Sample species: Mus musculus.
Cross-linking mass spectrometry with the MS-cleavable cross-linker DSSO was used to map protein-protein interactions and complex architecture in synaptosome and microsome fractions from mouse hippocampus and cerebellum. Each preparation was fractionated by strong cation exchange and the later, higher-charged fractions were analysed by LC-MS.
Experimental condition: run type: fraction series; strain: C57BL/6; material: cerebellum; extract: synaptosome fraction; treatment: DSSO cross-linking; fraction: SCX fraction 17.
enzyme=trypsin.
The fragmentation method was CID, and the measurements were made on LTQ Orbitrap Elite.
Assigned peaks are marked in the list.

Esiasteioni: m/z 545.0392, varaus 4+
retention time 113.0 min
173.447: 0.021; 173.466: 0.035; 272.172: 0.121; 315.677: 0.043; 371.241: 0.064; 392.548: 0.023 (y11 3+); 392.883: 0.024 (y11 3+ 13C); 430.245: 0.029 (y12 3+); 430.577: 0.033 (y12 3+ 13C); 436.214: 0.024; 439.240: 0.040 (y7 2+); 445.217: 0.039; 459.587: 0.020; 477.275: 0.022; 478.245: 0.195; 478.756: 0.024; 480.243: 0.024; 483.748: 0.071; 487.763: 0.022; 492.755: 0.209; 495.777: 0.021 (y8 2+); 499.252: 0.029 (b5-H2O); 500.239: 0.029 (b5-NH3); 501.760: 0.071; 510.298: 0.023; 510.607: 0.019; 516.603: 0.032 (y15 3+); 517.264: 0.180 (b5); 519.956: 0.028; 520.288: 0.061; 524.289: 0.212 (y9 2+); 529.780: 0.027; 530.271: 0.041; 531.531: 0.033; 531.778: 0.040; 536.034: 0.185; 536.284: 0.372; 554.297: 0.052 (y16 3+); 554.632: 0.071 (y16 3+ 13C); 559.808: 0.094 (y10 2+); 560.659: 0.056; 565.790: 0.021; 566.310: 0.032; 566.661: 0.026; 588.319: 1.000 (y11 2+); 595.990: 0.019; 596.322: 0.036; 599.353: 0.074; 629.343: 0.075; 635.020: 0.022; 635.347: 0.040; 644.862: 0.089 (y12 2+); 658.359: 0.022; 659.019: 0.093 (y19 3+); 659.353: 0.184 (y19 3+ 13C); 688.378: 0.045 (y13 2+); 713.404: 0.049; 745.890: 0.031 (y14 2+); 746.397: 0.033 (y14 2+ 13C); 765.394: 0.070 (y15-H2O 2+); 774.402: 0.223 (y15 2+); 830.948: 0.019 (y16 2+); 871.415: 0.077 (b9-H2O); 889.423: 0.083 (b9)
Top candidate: TTTNVLGDSLGAGIVEHLSRH 99%
PTMs: none
Elemental formula: C92H153N29O32
Calculated mass: 2176.1236 Da
Cleavages seen: 11 of 20
Protein match: Excitatory amino acid transporter 1 (Slc1a3, P56564)
Peptide ends: one end was not made by the enzyme